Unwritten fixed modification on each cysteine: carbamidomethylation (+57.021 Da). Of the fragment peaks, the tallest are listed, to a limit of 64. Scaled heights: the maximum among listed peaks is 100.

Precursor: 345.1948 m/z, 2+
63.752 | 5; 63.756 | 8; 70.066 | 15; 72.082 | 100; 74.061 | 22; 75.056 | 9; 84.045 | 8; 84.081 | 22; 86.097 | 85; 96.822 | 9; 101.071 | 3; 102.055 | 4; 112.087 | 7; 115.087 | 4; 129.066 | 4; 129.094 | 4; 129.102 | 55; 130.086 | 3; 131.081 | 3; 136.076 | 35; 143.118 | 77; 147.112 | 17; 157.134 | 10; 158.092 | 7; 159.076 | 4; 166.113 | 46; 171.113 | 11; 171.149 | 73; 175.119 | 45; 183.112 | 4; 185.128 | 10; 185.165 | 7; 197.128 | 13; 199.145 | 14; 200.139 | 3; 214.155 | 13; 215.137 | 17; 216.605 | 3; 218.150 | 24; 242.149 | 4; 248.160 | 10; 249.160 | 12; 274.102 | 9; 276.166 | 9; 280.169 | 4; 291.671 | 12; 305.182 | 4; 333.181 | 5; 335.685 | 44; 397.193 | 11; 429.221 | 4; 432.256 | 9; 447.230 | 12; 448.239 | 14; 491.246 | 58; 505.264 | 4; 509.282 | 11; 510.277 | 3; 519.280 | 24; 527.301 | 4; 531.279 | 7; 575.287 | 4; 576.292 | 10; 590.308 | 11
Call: VVSADAK (65%); or something else (35%)
Ions assigned:
* 72.08 = immonium V
* 84.08 = immonium K-NH3
* 129.10 = y1-H2O
* 130.09 = y1-NH3
* 147.11 = y1
* 171.15 = a2
* 199.15 = b2
* 200.14 = y2-H2O
* 218.15 = y2
* 274.10 = int(SAD)
* 333.18 = y3
* 491.25 = y5
* 590.31 = y6

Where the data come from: Recorded for this sample: organism: Synechococcus; treatment: uninfected. The protease here was trypsin. Precursors were fragmented using HCD; instrument: Q Exactive.